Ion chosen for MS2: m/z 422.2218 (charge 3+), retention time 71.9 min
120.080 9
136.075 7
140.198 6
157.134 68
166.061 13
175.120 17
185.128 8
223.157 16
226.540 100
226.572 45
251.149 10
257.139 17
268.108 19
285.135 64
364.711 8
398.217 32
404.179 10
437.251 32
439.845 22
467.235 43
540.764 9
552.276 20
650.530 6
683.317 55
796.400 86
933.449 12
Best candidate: ALFHIMDYVR - 0.99
Modified residues: none; Elemental formula: C59H89N15O14S; Error: +0.1 ppm; Explained intensity: 69%; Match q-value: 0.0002; From protein: Trehalose synthase (ADP-glucose) (SAMN02745226_00050, A0A1M7RRU2); Species: Fervidobacterium gondwanense; Stretches of unproven order: A1-L2, Y8-V9
Interpreted peaks: y6 796.400, a2 157.134, internal FH 285.135, y5 683.317, y7++ 467.235, y3 437.251, internal LFH 398.217, y4 552.276, y1 175.120, internal FH-CO 257.139, internal HI-CO 223.157, y7 933.449, internal HI 251.149, immonium F 120.080, y8++ 540.764, b2 185.128, immonium Y 136.075

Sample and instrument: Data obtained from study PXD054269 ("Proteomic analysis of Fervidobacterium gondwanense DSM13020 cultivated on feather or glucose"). The sample was obtained from Fervidobacterium gondwanense DSM 13020. Conditions of this sample: strain: DSM 13020; genome: CP126501. Digestion of the proteins employed trypsin. The instrument used was Orbitrap Exploris 480.